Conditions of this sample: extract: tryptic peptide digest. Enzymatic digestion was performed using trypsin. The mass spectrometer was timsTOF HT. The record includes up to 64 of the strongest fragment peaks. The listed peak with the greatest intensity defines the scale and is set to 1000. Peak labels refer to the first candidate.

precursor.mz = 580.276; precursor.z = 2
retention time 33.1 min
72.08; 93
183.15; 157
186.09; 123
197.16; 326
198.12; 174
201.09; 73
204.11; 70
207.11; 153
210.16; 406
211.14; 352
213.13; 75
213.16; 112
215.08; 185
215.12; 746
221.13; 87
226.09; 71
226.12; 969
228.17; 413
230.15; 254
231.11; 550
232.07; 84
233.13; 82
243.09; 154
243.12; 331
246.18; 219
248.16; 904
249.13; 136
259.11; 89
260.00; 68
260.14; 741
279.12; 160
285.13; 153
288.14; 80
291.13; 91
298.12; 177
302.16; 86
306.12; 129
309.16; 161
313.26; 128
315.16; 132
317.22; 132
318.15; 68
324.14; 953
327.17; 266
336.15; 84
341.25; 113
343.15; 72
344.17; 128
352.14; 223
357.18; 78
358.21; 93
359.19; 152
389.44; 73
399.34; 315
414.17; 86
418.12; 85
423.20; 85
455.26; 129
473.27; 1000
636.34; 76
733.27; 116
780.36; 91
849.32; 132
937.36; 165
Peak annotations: 248.16 [y2], 473.27 [y4], 636.34 [y5], 352.14 [b2], 230.15 [y2-H2O], 358.21 [y3-H2O], 359.19 [y3-NH3], 455.26 [y4-H2O], 324.14 [a2], 309.16 [int. PQT-H2O], 318.15 [int. TAY-H2O], 327.17 [int. PQT], 336.15 [int. TAY]
Best match: [Carbamidomethyl]-M[Oxidation]FTAYPQTK - 55%